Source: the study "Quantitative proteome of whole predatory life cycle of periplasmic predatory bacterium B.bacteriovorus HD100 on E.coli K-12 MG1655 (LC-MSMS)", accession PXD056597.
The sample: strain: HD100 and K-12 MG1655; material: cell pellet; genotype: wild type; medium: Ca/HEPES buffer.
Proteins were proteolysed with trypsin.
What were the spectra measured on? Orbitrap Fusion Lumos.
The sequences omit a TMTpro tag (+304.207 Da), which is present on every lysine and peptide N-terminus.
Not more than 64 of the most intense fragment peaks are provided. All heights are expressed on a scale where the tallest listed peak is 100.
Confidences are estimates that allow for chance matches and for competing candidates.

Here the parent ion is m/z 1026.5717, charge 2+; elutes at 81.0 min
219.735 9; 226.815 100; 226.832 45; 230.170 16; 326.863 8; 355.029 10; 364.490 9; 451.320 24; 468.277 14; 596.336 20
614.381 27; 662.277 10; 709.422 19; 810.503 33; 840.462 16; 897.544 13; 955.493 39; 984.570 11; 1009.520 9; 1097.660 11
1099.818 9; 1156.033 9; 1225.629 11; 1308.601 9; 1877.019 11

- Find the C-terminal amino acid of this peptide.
  Lysine (K).

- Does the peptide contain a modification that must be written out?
  No, none to report.

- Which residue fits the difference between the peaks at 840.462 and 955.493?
  The gap amounts to 115.031; the matching residue is aspartate (D) at residue mass 115.027.

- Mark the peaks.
  y1 (451.32) | y2 (614.38) | y4 (810.50) | y5 (897.54) | y6 (984.57) | y7 (1097.66) | b1 (468.28) | b2 (596.34) | b3 (709.42) | b4 (840.46) | b5 (955.49)

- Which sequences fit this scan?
  YQLMDLSSPVYK
Est. probability: 99%
Alternative assignments: none in contention

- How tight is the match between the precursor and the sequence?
  With a calculated m/z of 1026.5702, the error comes to +1.5 ppm.